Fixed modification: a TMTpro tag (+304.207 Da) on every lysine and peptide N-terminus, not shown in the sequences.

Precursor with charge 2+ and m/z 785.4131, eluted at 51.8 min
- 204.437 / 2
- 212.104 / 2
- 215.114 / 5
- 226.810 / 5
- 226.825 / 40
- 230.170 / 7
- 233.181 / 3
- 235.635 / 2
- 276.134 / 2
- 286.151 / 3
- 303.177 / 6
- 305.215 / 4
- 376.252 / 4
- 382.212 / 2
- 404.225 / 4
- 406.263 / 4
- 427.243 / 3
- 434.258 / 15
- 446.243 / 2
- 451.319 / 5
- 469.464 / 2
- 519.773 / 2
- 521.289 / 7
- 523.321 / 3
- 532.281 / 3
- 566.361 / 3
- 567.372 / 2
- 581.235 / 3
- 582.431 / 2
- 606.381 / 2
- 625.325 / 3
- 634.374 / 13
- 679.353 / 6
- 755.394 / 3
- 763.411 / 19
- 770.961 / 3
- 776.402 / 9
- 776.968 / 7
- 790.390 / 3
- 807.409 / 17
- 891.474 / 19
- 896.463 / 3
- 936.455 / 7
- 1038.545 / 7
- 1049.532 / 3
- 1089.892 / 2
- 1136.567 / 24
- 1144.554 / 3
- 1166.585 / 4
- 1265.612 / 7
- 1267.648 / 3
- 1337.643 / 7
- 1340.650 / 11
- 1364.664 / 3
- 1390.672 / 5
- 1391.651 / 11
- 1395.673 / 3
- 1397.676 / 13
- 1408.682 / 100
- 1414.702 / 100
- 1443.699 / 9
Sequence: ESIEQFQTAGR - 0.99
Mods: only the fixed ones | Backbone bonds with an ion: 8 of 10 | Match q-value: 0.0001 | From protein: Glutamyl-tRNA amidotransferase (Bd0240, Q6MR59) | Protein positions: 63-73 | Species: Bdellovibrio bacteriovorus | Measured neutral mass: 1568.812 Da | Residues whose order the peaks leave open: A9-R11
What each peak is: 215.11: y2-NH3+, 286.15: y3-NH3+, 303.18: y3+, 305.22: whole tag, 404.23: y4+, 406.26: a1+, 434.26: b1+, 521.29: b2+, 532.28: y5+, 606.38: a3+, 634.37: b3+, 679.35: y6+, 763.41: b4+, 776.40: precursor-H2O++, 790.39: y7-NH3+, 807.41: y7+, 891.47: b5+, 936.46: y8+, 1038.55: b6+, 1049.53: y9+, 1136.57: y10+, 1267.65: b8+

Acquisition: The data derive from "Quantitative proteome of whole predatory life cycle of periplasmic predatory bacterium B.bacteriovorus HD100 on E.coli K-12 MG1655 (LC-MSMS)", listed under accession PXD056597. organism=Bdellovibrio bacteriovorus HD100. Sample conditions: strain: HD100 and K-12 MG1655; material: cell pellet; genotype: wild type; medium: Ca/HEPES buffer. Peptides were produced with trypsin as the protease. MS instrument: Orbitrap Fusion Lumos.